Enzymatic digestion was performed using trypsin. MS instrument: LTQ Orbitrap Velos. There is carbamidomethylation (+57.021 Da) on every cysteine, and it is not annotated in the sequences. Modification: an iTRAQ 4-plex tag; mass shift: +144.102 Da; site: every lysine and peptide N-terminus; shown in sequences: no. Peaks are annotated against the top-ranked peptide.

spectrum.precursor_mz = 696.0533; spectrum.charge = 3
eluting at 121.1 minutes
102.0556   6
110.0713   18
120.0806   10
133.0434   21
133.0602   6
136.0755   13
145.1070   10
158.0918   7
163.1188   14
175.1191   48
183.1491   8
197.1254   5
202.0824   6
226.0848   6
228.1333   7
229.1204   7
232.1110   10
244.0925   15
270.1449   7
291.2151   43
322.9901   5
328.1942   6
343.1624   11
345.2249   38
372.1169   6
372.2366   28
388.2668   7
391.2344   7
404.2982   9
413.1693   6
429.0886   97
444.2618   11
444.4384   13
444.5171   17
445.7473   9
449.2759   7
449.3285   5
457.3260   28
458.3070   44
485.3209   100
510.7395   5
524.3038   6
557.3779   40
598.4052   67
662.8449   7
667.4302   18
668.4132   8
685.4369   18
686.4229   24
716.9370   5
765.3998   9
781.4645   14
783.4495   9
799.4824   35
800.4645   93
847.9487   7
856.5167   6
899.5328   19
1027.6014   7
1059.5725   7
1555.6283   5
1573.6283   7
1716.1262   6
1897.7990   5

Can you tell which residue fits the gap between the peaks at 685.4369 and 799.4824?
The gap equals 114.0455 and corresponds to asparagine (N), which has a residue mass of 114.0429.

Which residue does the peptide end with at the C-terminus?
The residue is arginine (R).

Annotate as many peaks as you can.
y1 (175.1191), y3 (345.2249), y4 (458.3070), y5 (557.3779), y6 (686.4229), y7 (800.4645), y8 (899.5328), y9 (1059.5725), b2 (372.2366), b3 (485.3209), b4 (598.4052), b5 (685.4369), b6 (799.4824), b8 (1027.6014), y1-NH3 (158.0918), b5-H2O (667.4302), b5-NH3 (668.4132), b6-H2O (781.4645), a3 (457.3260), internal SN (202.0824), internal NE-H2O (226.0848), internal NI (228.1333), internal LD (229.1204), internal NE (244.0925), internal NLD (343.1624), imm(E) (102.0556), imm(C(cam)) (133.0434)

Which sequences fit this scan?
LNIISNLDCVNEVIGIR, confident

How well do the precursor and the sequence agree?
By calculation the m/z is 696.0531, which means an error of +0.3 ppm.